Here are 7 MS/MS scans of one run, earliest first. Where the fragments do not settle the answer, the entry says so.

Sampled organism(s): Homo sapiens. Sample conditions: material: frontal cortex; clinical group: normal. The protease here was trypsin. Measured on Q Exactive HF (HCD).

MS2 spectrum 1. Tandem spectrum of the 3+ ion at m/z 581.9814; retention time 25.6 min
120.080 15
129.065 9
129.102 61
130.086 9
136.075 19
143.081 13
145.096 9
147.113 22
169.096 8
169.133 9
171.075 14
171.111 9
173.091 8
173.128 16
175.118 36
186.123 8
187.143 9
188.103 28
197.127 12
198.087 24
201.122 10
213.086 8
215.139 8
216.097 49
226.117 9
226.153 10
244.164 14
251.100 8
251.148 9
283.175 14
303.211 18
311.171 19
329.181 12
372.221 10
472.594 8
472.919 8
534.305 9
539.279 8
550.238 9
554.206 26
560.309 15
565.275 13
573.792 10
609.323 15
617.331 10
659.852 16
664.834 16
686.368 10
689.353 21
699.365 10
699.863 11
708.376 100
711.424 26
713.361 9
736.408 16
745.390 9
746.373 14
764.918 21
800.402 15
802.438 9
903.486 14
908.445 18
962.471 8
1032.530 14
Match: NTLPTK[Carbamidomethyl]ETIEQEKR
Chance of being right: 0.75
Lower-ranked matches: another sequence or form (prob. 0.25)
Identified fragments:
120.080 15 n/a
129.065 9 n/a
129.102 61 n/a
130.086 9 n/a
136.075 19 n/a
143.081 13 n/a
145.096 9 n/a
147.113 22 n/a
169.096 8 n/a
169.133 9 n/a
171.075 14 n/a
171.111 9 n/a
173.091 8 n/a
173.128 16 n/a
175.118 36 y1
186.123 8 n/a
187.143 9 int. TL-CO
188.103 28 a2
197.127 12 int. TL-H2O
198.087 24 b2-H2O
201.122 10 n/a
213.086 8 n/a
215.139 8 int. TL
216.097 49 b2
226.117 9 n/a
226.153 10 n/a
244.164 14 n/a
251.100 8 n/a
251.148 9 n/a
283.175 14 n/a
303.211 18 y2
311.171 19 b3-H2O
329.181 12 b3
372.221 10 n/a
472.594 8 n/a
472.919 8 n/a
534.305 9 n/a
539.279 8 n/a
550.238 9 n/a
554.206 26 n/a
560.309 15 y4
565.275 13 n/a
573.792 10 n/a
609.323 15 y9 2+
617.331 10 n/a
659.852 16 y10 2+
664.834 16 n/a
686.368 10 n/a
689.353 21 y5
699.365 10 y11-H2O 2+
699.863 11 y11-NH3 2+
708.376 100 y11 2+
711.424 26 n/a
713.361 9 n/a
736.408 16 n/a
745.390 9 n/a
746.373 14 n/a
764.918 21 y12 2+
800.402 15 n/a
802.438 9 y6
903.486 14 y7
908.445 18 n/a
962.471 8 n/a
1032.530 14 y8

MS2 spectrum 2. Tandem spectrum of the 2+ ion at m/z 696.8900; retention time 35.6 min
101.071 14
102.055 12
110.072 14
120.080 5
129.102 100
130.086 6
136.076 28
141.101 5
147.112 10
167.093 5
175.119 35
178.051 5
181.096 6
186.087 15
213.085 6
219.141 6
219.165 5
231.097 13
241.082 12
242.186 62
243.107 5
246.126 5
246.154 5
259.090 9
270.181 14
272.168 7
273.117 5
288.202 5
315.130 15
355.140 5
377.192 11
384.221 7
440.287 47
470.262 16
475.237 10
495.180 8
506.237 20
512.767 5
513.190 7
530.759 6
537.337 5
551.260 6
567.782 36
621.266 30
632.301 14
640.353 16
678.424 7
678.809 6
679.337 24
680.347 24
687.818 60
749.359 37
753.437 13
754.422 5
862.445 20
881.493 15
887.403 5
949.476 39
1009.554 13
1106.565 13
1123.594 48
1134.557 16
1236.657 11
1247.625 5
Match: [Carbamidomethyl]-VLNQQLTNHIR
Chance of being right: 0.60
Lower-ranked matches: another sequence or form (prob. 0.40)
Identified fragments:
101.071 14 imm. Q
102.055 12 n/a
110.072 14 imm. H
120.080 5 n/a
129.102 100 a1
130.086 6 n/a
136.076 28 n/a
141.101 5 n/a
147.112 10 n/a
167.093 5 n/a
175.119 35 y1
178.051 5 n/a
181.096 6 n/a
186.087 15 n/a
213.085 6 n/a
219.141 6 n/a
219.165 5 n/a
231.097 13 n/a
241.082 12 n/a
242.186 62 a2
243.107 5 n/a
246.126 5 n/a
246.154 5 n/a
259.090 9 n/a
270.181 14 b2
272.168 7 n/a
273.117 5 n/a
288.202 5 y2
315.130 15 n/a
355.140 5 n/a
377.192 11 n/a
384.221 7 b3
440.287 47 n/a
470.262 16 n/a
475.237 10 n/a
495.180 8 n/a
506.237 20 n/a
512.767 5 n/a
513.190 7 n/a
530.759 6 n/a
537.337 5 n/a
551.260 6 n/a
567.782 36 n/a
621.266 30 n/a
632.301 14 n/a
640.353 16 n/a
678.424 7 n/a
678.809 6 n/a
679.337 24 n/a
680.347 24 n/a
687.818 60 n/a
749.359 37 n/a
753.437 13 n/a
754.422 5 n/a
862.445 20 n/a
881.493 15 y7
887.403 5 n/a
949.476 39 n/a
1009.554 13 y8
1106.565 13 y9-NH3
1123.594 48 y9
1134.557 16 n/a
1236.657 11 n/a
1247.625 5 n/a

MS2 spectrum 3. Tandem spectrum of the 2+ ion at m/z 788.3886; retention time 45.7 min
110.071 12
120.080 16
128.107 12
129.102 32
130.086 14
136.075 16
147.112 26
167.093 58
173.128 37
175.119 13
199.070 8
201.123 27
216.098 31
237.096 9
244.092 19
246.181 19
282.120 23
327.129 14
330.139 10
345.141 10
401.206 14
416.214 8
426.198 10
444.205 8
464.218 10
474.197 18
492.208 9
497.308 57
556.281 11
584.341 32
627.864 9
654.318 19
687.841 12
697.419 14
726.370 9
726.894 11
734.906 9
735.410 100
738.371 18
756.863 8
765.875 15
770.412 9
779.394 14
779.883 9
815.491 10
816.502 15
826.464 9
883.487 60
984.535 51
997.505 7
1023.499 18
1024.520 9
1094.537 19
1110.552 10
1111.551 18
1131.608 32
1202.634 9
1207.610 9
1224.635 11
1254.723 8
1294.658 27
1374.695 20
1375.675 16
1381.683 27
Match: H[Carbamidomethyl]SSLAGC[Carbamidomethyl]QIINYR
Chance of being right: 0.45
Lower-ranked matches: [Carbamidomethyl]-HSSLAGC[Carbamidomethyl]QIINYR (prob. 0.25); another sequence or form (prob. 0.30)
The fragments leave the site open.
Identified fragments, taking the likeliest candidate:
110.071 12 imm. H
120.080 16 n/a
128.107 12 n/a
129.102 32 n/a
130.086 14 n/a
136.075 16 imm. Y
147.112 26 n/a
167.093 58 a1
173.128 37 n/a
175.119 13 y1
199.070 8 n/a
201.123 27 n/a
216.098 31 n/a
237.096 9 n/a
244.092 19 n/a
246.181 19 n/a
282.120 23 b2
327.129 14 n/a
330.139 10 n/a
345.141 10 n/a
401.206 14 n/a
416.214 8 n/a
426.198 10 n/a
444.205 8 n/a
464.218 10 b4-H2O
474.197 18 n/a
492.208 9 n/a
497.308 57 n/a
556.281 11 n/a
584.341 32 n/a
627.864 9 n/a
654.318 19 n/a
687.841 12 n/a
697.419 14 n/a
726.370 9 n/a
726.894 11 n/a
734.906 9 n/a
735.410 100 n/a
738.371 18 n/a
756.863 8 n/a
765.875 15 n/a
770.412 9 n/a
779.394 14 precursor-H2O 2+
779.883 9 precursor-NH3 2+
815.491 10 n/a
816.502 15 n/a
826.464 9 n/a
883.487 60 n/a
984.535 51 n/a
997.505 7 n/a
1023.499 18 y8
1024.520 9 n/a
1094.537 19 y9
1110.552 10 n/a
1111.551 18 n/a
1131.608 32 n/a
1202.634 9 n/a
1207.610 9 y10
1224.635 11 n/a
1254.723 8 n/a
1294.658 27 y11
1374.695 20 n/a
1375.675 16 n/a
1381.683 27 y12

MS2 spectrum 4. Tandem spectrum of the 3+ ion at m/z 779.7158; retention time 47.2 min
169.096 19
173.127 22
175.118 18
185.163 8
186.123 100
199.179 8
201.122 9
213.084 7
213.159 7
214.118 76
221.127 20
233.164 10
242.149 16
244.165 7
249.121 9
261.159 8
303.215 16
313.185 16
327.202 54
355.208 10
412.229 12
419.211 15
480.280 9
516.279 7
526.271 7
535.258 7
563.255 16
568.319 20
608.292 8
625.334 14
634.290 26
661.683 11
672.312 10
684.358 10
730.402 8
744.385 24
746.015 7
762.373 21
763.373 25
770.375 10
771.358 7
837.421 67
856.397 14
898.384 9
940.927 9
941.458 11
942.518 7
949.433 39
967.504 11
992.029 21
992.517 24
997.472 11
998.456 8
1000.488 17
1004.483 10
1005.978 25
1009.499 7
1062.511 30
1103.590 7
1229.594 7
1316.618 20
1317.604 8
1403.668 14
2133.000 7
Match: NVIIWGNHSSTQYPDVNH[Carbamidomethyl]AK
Chance of being right: 0.65
Lower-ranked matches: NVIIWGNHSSTQYPDVNHAK[Carbamidomethyl] (prob. 0.05); another sequence or form (prob. 0.30)
The fragments leave the site open.
Identified fragments, taking the likeliest candidate:
169.096 19 n/a
173.127 22 n/a
175.118 18 n/a
185.163 8 int. VI-CO
186.123 100 a2
199.179 8 n/a
201.122 9 y2-NH3
213.084 7 int. PD
213.159 7 int. VI
214.118 76 b2
221.127 20 n/a
233.164 10 n/a
242.149 16 n/a
244.165 7 n/a
249.121 9 n/a
261.159 8 n/a
303.215 16 n/a
313.185 16 n/a
327.202 54 b3
355.208 10 n/a
412.229 12 y3
419.211 15 y7 2+
480.280 9 n/a
516.279 7 n/a
526.271 7 y4
535.258 7 n/a
563.255 16 n/a
568.319 20 n/a
608.292 8 n/a
625.334 14 y5
634.290 26 n/a
661.683 11 n/a
672.312 10 n/a
684.358 10 n/a
730.402 8 n/a
744.385 24 n/a
746.015 7 n/a
762.373 21 n/a
763.373 25 n/a
770.375 10 n/a
771.358 7 n/a
837.421 67 y7
856.397 14 y15 2+
898.384 9 n/a
940.927 9 y16-NH3 2+
941.458 11 n/a
942.518 7 n/a
949.433 39 y16 2+
967.504 11 n/a
992.029 21 n/a
992.517 24 n/a
997.472 11 y17-NH3 2+
998.456 8 n/a
1000.488 17 y8
1004.483 10 b9-NH3
1005.978 25 y17 2+
1009.499 7 n/a
1062.511 30 y18 2+
1103.590 7 n/a
1229.594 7 y10
1316.618 20 y11
1317.604 8 n/a
1403.668 14 y12
2133.000 7 n/a

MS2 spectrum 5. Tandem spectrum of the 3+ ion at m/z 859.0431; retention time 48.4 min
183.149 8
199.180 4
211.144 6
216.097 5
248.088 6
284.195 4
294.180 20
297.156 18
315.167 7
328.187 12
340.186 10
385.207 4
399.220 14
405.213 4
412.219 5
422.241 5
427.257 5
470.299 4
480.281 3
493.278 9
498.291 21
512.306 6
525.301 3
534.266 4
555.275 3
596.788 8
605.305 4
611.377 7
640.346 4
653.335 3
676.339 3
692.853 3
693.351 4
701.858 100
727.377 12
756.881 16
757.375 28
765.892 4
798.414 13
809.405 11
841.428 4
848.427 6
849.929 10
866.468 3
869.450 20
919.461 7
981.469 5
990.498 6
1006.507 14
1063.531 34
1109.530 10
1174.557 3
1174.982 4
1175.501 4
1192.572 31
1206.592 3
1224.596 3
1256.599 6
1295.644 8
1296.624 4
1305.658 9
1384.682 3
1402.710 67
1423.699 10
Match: IISC[Carbamidomethyl]ANC[Carbamidomethyl]AENEEGC[Carbamidomethyl]TPLHLAC[Carbamidomethyl]R
Chance of being right: 0.60
Lower-ranked matches: another sequence or form (prob. 0.40)
Identified fragments:
183.149 8 n/a
199.180 4 a2
211.144 6 n/a
216.097 5 n/a
248.088 6 n/a
284.195 4 n/a
294.180 20 n/a
297.156 18 n/a
315.167 7 n/a
328.187 12 n/a
340.186 10 n/a
385.207 4 y6 2+
399.220 14 n/a
405.213 4 n/a
412.219 5 n/a
422.241 5 n/a
427.257 5 n/a
470.299 4 n/a
480.281 3 n/a
493.278 9 n/a
498.291 21 n/a
512.306 6 n/a
525.301 3 n/a
534.266 4 n/a
555.275 3 y9-H2O 2+
596.788 8 n/a
605.305 4 n/a
611.377 7 n/a
640.346 4 n/a
653.335 3 n/a
676.339 3 n/a
692.853 3 n/a
693.351 4 n/a
701.858 100 n/a
727.377 12 n/a
756.881 16 n/a
757.375 28 n/a
765.892 4 n/a
798.414 13 n/a
809.405 11 n/a
841.428 4 n/a
848.427 6 n/a
849.929 10 n/a
866.468 3 y7
869.450 20 n/a
919.461 7 n/a
981.469 5 n/a
990.498 6 n/a
1006.507 14 n/a
1063.531 34 n/a
1109.530 10 y9-H2O
1174.557 3 n/a
1174.982 4 y20 2+
1175.501 4 n/a
1192.572 31 n/a
1206.592 3 n/a
1224.596 3 n/a
1256.599 6 n/a
1295.644 8 n/a
1296.624 4 n/a
1305.658 9 n/a
1384.682 3 n/a
1402.710 67 n/a
1423.699 10 n/a

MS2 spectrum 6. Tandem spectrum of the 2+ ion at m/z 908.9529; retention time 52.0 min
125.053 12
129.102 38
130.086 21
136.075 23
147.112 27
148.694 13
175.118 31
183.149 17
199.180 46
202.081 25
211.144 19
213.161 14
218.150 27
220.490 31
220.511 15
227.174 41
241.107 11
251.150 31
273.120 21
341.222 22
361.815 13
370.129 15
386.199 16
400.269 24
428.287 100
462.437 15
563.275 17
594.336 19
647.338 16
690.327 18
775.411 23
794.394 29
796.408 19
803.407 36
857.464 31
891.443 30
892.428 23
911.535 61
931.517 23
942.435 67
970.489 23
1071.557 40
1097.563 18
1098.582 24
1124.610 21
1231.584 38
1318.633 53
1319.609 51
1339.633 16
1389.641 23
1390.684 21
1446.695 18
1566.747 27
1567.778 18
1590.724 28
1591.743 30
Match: IISNASC[Carbamidomethyl]TTN[Ammonia-loss]C[Carbamidomethyl]LAPLAK
Chance of being right: 0.70
Lower-ranked matches: another sequence or form (prob. 0.30)
Identified fragments:
125.053 12 n/a
129.102 38 y1-H2O
130.086 21 y1-NH3
136.075 23 n/a
147.112 27 y1
148.694 13 n/a
175.118 31 n/a
183.149 17 n/a
199.180 46 a2
202.081 25 n/a
211.144 19 n/a
213.161 14 n/a
218.150 27 y2
220.490 31 n/a
220.511 15 n/a
227.174 41 b2
241.107 11 n/a
251.150 31 n/a
273.120 21 int. SNA
341.222 22 n/a
361.815 13 n/a
370.129 15 n/a
386.199 16 n/a
400.269 24 n/a
428.287 100 y4
462.437 15 n/a
563.275 17 n/a
594.336 19 n/a
647.338 16 n/a
690.327 18 n/a
775.411 23 n/a
794.394 29 n/a
796.408 19 n/a
803.407 36 n/a
857.464 31 n/a
891.443 30 n/a
892.428 23 n/a
911.535 61 n/a
931.517 23 n/a
942.435 67 n/a
970.489 23 y9
1071.557 40 y10
1097.563 18 n/a
1098.582 24 n/a
1124.610 21 n/a
1231.584 38 y11
1318.633 53 y12
1319.609 51 n/a
1339.633 16 n/a
1389.641 23 b13
1390.684 21 n/a
1446.695 18 n/a
1566.747 27 n/a
1567.778 18 n/a
1590.724 28 y15
1591.743 30 n/a

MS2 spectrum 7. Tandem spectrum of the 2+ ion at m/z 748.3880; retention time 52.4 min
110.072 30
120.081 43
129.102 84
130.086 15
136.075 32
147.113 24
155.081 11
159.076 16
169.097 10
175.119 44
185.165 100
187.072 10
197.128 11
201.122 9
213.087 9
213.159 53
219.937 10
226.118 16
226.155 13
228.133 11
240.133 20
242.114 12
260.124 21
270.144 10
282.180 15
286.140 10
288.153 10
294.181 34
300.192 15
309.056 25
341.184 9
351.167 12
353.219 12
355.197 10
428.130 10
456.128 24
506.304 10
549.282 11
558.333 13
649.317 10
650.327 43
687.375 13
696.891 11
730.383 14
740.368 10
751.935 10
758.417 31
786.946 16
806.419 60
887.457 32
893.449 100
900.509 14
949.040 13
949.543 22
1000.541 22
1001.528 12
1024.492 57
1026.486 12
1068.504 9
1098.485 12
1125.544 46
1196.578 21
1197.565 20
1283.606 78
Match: LVSATMSGVTTC[Carbamidomethyl]LR
Chance of being right: 0.99
Identified fragments:
110.072 30 n/a
120.081 43 n/a
129.102 84 n/a
130.086 15 n/a
136.075 32 n/a
147.113 24 n/a
155.081 11 n/a
159.076 16 int. SA
169.097 10 n/a
175.119 44 y1
185.165 100 a2
187.072 10 n/a
197.128 11 n/a
201.122 9 int. VT
213.087 9 n/a
213.159 53 b2
219.937 10 n/a
226.118 16 n/a
226.155 13 n/a
228.133 11 n/a
240.133 20 n/a
242.114 12 int. SAT-H2O
260.124 21 int. SAT
270.144 10 n/a
282.180 15 b3-H2O
286.140 10 n/a
288.153 10 n/a
294.181 34 n/a
300.192 15 b3
309.056 25 n/a
341.184 9 n/a
351.167 12 n/a
353.219 12 b4-H2O
355.197 10 n/a
428.130 10 n/a
456.128 24 n/a
506.304 10 n/a
549.282 11 y4
558.333 13 n/a
649.317 10 n/a
650.327 43 y5
687.375 13 n/a
696.891 11 n/a
730.383 14 n/a
740.368 10 n/a
751.935 10 n/a
758.417 31 n/a
786.946 16 n/a
806.419 60 y7
887.457 32 n/a
893.449 100 y8
900.509 14 n/a
949.040 13 n/a
949.543 22 n/a
1000.541 22 n/a
1001.528 12 n/a
1024.492 57 y9
1026.486 12 n/a
1068.504 9 n/a
1098.485 12 n/a
1125.544 46 y10
1196.578 21 y11
1197.565 20 n/a
1283.606 78 y12